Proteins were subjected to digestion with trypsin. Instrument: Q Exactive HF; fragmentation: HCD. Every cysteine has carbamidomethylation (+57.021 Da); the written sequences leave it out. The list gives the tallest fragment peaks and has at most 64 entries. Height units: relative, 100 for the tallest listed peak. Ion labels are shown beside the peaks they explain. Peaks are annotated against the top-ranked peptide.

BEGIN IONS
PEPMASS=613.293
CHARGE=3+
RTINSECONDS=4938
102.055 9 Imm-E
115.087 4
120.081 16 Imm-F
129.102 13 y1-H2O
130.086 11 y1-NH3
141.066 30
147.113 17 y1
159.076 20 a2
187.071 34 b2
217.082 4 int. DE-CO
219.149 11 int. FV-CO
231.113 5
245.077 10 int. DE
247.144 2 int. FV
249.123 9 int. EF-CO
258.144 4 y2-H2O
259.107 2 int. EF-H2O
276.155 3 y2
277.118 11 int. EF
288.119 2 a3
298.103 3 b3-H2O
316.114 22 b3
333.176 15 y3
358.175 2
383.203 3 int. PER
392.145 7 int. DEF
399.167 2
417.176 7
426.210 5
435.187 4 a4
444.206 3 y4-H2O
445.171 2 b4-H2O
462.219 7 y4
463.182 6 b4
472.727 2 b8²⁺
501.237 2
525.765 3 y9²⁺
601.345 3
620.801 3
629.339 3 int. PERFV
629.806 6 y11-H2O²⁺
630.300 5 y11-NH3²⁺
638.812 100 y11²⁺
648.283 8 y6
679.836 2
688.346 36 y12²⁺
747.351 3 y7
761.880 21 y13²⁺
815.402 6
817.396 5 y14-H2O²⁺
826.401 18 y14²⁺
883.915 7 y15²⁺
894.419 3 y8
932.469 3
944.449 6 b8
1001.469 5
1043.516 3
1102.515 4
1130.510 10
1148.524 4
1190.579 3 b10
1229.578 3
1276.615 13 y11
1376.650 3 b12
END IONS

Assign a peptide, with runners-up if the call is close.
  ADEFVPERFVGEEGEK (almost certain, 99%)

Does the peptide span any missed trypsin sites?
The number of missed sites is 1: after R8.